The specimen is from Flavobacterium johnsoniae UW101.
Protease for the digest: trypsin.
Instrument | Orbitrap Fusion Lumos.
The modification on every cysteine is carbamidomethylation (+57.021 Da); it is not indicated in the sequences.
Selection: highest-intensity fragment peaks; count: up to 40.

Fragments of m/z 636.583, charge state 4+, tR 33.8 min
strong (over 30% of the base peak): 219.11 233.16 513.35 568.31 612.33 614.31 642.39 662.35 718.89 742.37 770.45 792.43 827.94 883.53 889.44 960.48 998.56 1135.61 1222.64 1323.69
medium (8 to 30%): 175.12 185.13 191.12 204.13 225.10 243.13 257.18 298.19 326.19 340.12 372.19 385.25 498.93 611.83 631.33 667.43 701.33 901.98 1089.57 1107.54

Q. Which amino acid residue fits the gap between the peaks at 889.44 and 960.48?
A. Spacing 71.04 -> alanine (A), residue mass 71.04.

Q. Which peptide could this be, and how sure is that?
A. NKELEQFAFITSHDLQEPLRK (firm, 99%)

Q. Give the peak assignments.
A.
- internal FA-CO, 191.12
- internal FA, 219.11
- internal SH, 225.10
- internal EL, 243.13
- y4^2, 257.18
- internal SHD, 340.12
- b3, 372.19
- y4, 513.35
- y9^2, 568.31
- y10^2, 611.83
- y10^2 iso1, 612.33
- b5, 614.31
- y5, 642.39
- y11^2, 662.35
- y12^2, 718.89
- b6, 742.37
- y6, 770.45
- y13^2, 792.43
- y14^2, 827.94
- y7, 883.53
- b7, 889.44
- b8, 960.48
- y8, 998.56
- b9, 1107.54
- y9, 1135.61
- y10, 1222.64
- y11, 1323.69

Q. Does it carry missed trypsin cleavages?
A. The number of missed sites is 2: after K2 and R20.

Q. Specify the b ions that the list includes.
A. b3, b5, b6, b7, b8 and b9.

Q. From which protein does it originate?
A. histidine kinase (Fjoh_3133, A5FF67), residues 311 to 331.

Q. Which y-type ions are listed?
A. y4, y5, y6, y7, y8, y9, y10, y11, y12, y13 and y14.